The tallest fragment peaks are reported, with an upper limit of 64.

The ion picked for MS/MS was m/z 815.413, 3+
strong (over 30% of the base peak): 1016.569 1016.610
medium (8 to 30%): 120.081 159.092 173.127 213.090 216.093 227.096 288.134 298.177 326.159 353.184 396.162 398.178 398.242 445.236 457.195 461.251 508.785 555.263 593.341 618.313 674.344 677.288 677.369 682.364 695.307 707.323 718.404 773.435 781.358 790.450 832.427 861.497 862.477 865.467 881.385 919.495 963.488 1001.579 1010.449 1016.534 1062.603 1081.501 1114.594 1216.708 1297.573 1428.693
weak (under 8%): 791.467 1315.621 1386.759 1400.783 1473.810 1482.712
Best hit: EHEIGEWEAFSLPELQNFLR (confidence 90%)
Formula: C112H162N28O34
Explained intensity: 37%
Bonds covered: 7 of 19
Residues the ladder does not order: E1-E6, E8-A9, F10-L12, Q16-R20
Fragment annotation:
  120.08 Imm-F
  159.09 Imm-W
  298.18 int. SLP
  508.79 y8 2+
  677.29 b6-H2O
  677.37 y5
  682.36 y11 2+
  695.31 b6
  773.44 y6-NH3
  790.45 y6
  881.39 b7
  919.50 y7
  1016.57 y8
  1297.57 b11-H2O

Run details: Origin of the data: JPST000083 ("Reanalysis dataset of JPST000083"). Sample species: Homo sapiens. Experimental condition: strain: 414C2 induced pluripotent stem cell line; material: cells. Digestion protease: trypsin. Instrument used: TripleTOF 5600.